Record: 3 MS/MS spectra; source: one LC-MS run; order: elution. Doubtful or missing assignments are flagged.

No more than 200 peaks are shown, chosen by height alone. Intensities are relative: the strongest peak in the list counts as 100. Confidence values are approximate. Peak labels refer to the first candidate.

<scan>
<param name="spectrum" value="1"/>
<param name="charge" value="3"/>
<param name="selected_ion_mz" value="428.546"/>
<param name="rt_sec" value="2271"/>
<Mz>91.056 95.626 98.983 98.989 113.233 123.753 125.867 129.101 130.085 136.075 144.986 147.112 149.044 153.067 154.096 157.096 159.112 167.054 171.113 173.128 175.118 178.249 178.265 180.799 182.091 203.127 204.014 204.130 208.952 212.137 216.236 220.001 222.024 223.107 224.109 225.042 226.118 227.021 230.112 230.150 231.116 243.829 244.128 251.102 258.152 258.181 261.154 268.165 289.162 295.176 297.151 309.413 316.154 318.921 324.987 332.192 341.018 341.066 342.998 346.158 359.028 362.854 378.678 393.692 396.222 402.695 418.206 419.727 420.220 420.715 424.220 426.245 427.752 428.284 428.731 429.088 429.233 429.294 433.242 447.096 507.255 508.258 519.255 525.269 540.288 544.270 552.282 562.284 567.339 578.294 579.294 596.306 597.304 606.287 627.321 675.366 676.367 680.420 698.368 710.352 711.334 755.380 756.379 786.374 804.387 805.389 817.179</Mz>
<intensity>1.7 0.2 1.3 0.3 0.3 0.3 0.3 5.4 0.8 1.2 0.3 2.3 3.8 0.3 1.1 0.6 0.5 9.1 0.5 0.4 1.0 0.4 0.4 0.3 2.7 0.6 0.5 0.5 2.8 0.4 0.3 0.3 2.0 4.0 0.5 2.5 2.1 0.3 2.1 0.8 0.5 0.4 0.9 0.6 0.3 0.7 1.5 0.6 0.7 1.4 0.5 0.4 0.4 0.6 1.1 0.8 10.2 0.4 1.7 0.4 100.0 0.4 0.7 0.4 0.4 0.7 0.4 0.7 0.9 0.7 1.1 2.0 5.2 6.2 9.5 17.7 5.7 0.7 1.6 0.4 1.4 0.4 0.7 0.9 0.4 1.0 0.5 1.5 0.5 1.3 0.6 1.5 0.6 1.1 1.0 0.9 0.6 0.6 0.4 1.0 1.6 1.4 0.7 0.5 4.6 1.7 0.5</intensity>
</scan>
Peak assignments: y1 at 175.118, y2 at 289.162, y3 at 418.206, y4 at 519.255, y5 at 606.287, y7 at 804.387, y7++ at 402.695, b2 at 251.102, y7-H2O at 786.374, y7-H2O++ at 393.692, a2 at 223.107, imm Y at 136.075, a2 isotope at 224.109, y7 isotope at 805.389
Peptide call: SYTKPTSTENR
Estimated probability: 0.60
Also possible: nothing close

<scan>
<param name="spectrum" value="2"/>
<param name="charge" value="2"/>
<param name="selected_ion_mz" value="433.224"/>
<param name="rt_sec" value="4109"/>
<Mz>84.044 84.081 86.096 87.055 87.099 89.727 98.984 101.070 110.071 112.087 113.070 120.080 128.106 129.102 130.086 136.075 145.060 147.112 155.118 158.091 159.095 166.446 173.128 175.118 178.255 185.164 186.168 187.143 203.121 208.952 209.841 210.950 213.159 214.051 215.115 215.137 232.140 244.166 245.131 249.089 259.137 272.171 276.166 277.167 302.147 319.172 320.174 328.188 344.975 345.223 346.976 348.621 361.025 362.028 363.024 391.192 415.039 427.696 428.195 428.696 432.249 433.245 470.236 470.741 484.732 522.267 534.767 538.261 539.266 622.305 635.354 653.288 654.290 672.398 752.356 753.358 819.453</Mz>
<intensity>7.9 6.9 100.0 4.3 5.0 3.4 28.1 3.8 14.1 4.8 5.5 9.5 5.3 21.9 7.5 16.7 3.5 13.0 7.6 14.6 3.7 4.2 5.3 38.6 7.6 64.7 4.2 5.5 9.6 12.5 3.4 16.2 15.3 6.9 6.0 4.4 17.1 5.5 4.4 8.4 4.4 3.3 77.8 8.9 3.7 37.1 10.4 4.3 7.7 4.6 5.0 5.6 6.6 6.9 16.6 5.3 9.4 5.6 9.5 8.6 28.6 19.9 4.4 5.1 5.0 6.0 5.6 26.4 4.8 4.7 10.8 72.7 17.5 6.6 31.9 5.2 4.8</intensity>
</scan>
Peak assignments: y1 at 175.118, y2 at 276.166, y3 at 391.192, y4 at 538.261, y5 at 653.288, y6 at 752.356, b2 at 213.159, b3 at 328.188, y1-NH3 at 158.091, y2-NH3 at 259.137, a2 at 185.164, imm L/I at 86.096, imm R-NH3 at 112.087, imm F at 120.080, imm L/I isotope at 87.099, y1-NH3 isotope at 159.095, a2 isotope at 186.168, y2 isotope at 277.167, y4 isotope at 539.266, y5 isotope at 654.290, y6 isotope at 753.358
Peptide call: IVDFDTR
Estimated probability: 0.99
Also possible: nothing close

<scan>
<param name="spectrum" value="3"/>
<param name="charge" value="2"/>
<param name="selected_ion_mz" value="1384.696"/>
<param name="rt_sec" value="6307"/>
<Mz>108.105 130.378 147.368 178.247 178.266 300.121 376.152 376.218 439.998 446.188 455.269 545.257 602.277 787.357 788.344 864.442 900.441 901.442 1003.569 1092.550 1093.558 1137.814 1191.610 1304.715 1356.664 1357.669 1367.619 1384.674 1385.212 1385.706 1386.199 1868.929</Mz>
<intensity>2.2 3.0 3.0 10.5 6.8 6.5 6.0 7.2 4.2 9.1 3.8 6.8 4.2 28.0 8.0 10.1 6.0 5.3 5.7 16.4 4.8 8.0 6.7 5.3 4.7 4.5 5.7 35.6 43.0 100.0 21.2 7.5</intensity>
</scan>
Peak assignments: y3 at 376.218, y8 at 864.442, y10 at 1092.550, y11 at 1191.610, y12 at 1304.715, y18 at 1868.929, b4 at 446.188, b5 at 545.257, b6 at 602.277, b8 at 787.357, b9 at 900.441, b3-H2O at 300.121, b9 isotope at 901.442, y10 isotope at 1093.558
Peptide call: [Acetyl]-SSTQVGNALSSSTTTLVDLSNSTVTQK
Estimated probability: 0.90
Also possible: nothing close

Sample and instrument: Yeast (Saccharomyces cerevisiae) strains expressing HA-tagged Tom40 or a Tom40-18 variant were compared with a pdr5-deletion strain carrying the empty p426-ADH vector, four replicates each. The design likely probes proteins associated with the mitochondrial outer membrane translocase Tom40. Sample details: organism: Saccharomyces cerevisiae. Digestion protease: trypsin. The experiment used HCD for fragmentation.